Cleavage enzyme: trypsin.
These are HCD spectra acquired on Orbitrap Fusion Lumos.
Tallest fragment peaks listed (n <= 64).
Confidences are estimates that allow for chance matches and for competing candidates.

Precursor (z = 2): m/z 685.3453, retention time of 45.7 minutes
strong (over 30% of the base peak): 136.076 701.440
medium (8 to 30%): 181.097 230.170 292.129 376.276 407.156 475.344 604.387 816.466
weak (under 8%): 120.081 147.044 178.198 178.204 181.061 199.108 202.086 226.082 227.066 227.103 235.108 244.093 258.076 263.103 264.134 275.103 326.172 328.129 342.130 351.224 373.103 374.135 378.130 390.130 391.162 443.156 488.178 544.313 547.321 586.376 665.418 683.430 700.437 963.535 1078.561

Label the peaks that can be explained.
701.440	y4
136.076	imm Y
376.276	y1
475.344	y2
292.129	b2
407.156	b3
230.170	whole tag
604.387	y3
816.466	y5
244.093	int. QD
275.103	b2-NH3
1078.561	y7
390.130	b3-NH3
227.103	int. PE
963.535	y6
120.081	imm F
235.108	int. DF-CO
586.376	y3-H2O
263.103	int. DF
199.108	int. PE-CO
683.430	y4-H2O
351.224	y4 2+
342.130	int. DPE
326.172	int. PEV
378.130	int. DFD
264.134	a2
391.162	int. QDF

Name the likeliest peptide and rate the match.
- YQDFDPEVK[TMT6plex] (high, 99%)

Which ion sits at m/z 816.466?
m/z 816.466 is labelled y5, which refers to the last 5 residues (DPEVK), charge 1+.

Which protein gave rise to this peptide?
Prothrombin (F2, P19221), residues 250 to 258.